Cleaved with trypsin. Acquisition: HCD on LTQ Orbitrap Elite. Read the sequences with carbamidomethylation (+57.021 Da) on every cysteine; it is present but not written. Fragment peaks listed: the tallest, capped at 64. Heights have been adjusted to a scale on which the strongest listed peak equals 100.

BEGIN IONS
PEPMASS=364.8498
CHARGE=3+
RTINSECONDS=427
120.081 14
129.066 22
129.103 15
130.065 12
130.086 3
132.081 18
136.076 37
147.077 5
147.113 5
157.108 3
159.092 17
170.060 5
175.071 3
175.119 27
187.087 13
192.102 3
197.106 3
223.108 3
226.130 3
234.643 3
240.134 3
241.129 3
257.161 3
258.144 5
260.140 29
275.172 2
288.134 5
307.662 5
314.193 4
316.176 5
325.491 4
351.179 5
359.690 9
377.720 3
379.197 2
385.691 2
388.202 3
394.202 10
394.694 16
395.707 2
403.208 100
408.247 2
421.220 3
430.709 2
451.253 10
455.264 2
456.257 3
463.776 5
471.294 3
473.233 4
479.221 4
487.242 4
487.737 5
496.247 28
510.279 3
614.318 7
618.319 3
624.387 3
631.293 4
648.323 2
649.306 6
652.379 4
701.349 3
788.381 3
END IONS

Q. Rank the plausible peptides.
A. TWSSYHRR (very high, 99%)

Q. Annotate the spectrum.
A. 175.119 y1, 234.643 y3^2+, 316.176 y4^2+, 359.690 y5^2+, 403.208 y6^2+, 496.247 y7^2+, 288.134 b2, 157.108 y1-18, 314.193 y2-17, 451.253 y3-17, 226.130 y3-17^2+, 614.318 y4-17, 307.662 y4-17^2+, 701.349 y5-17, 351.179 y5-17^2+, 788.381 y6-17, 394.202 y6-18^2+, 394.694 y6-17^2+, 487.242 y7-18^2+, 487.737 y7-17^2+, 260.140 a2, 147.077 int. SS-28, 175.071 int. SS, 136.076 imm(Y), 159.092 imm(W)

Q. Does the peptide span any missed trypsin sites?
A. Yes; the enzyme missed 1, after R7.

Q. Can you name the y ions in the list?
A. y1, y3, y4, y5, y6 and y7.

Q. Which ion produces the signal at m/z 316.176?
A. The identity of the m/z 316.176 peak is y4^2+: the last 4 residues (YHRR), charge 2+.